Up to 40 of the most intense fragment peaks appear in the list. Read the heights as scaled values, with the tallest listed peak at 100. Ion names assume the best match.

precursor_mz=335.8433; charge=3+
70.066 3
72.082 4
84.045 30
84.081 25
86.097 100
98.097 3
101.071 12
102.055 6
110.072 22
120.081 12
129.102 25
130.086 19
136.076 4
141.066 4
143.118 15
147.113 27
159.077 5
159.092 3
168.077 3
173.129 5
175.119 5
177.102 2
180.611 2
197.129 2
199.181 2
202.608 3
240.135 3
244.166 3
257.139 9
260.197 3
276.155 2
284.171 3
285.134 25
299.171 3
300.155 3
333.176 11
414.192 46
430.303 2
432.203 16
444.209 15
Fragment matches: 147.113 y1 +K, 276.155 y2 +E, 333.176 y3 +G, 285.134 b2 +HF, 432.203 b3 +F, 129.102 y1-H2O, 130.086 y1-NH3, 444.209 y4-NH3, 414.192 b3-H2O, 257.139 a2, 299.171 LQG internal, 84.045 Imm-E-H2O, 84.081 Imm-K-NH3, 86.097 Imm-L/I, 101.071 Imm-Q, 102.055 Imm-E, 110.072 Imm-H, 120.081 Imm-F
Call: HFFLQGEK
Reliability: 0.99
Mods: none | Elemental formula: C48H68N12O12 | Explained intensity: 83% | Bonds covered: 5 of 7 | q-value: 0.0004 | Protein: U3 small nucleolar RNA-associated protein 25 homolog (UTP25, Q68CQ4) | Protein's organism: Homo sapiens | Observed mass: 1004.508 Da | Stretches of unproven order: H1-F2, L4-Q5

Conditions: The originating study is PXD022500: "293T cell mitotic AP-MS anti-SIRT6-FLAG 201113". Sample origin: Homo sapiens. The study asks how SIRT6 and the anaphase-promoting complex (APC/C) regulate each other during mitosis. HEK293T cells stably expressing FLAG-tagged SIRT6 or an empty vector were arrested in mitosis with paclitaxel, and anti-FLAG immunoprecipitates were analysed by affinity purification mass spectrometry to find SIRT6 interaction partners. The sample: strain: HEK293T; material: cells; treatment: paclitaxel (mitotic arrest); time: mitosis; medium: DMEM with 10% fetal bovine serum; extract: anti-FLAG immunoprecipitation, in-gel digest. Digestion enzyme: trypsin. Tandem mass spectra were obtained on Q Exactive HF by means of HCD fragmentation.